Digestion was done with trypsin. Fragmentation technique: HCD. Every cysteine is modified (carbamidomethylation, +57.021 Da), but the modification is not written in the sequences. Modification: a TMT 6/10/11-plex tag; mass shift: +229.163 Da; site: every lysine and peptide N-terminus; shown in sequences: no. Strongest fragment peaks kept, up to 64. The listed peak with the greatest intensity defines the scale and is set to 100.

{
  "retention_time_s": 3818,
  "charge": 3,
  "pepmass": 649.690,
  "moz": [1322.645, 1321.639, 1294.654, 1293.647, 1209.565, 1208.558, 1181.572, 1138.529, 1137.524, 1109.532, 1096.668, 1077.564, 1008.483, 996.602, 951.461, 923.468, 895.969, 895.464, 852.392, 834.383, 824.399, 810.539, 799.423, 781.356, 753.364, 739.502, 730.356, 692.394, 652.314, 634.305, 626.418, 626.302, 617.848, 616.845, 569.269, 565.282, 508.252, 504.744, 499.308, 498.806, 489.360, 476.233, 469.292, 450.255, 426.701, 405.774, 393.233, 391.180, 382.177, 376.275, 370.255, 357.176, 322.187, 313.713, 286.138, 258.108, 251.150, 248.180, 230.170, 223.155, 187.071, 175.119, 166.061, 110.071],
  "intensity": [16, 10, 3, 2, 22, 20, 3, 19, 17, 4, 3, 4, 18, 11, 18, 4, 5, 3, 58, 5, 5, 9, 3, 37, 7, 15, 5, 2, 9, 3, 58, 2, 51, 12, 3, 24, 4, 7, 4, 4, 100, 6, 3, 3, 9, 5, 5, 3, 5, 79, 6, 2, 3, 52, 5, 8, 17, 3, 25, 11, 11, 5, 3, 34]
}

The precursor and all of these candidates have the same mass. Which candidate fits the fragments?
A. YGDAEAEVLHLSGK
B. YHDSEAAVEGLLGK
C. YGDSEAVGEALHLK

Best fit: C
Per candidate, the matched b and y ions number 4 for A, 2 for B and 21 for C.

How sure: firm
What each peak is: 110.071 (H immonium), 187.071 (internal GE), 223.155 (internal LH-CO), 230.170 (cleaved tag), 251.150 (internal LH), 258.108 (internal GEA), 286.138 (internal VGE), 313.713 (y3++), 322.187 (internal ALH), 357.176 (internal EAVG), 370.255 (y4++), 376.275 (y1), 393.233 (b1), 405.774 (y5++), 450.255 (b2), 489.360 (y2), 498.806 (y7++), 499.308 (y7++ M+1), 565.282 (b3), 626.418 (y3), 634.305 (b4-H2O), 652.314 (b4), 739.502 (y4), 753.364 (a5), 781.356 (b5), 810.539 (y5), 824.399 (a6), 834.383 (b6-H2O), 852.392 (b6), 923.468 (a7), 951.461 (b7), 996.602 (y7), 1008.483 (b8), 1109.532 (a9), 1137.524 (b9), 1138.529 (b9 M+1), 1208.558 (b10), 1209.565 (b10 M+1), 1293.647 (a11), 1294.654 (a11 M+1), 1321.639 (b11), 1322.645 (b11 M+1)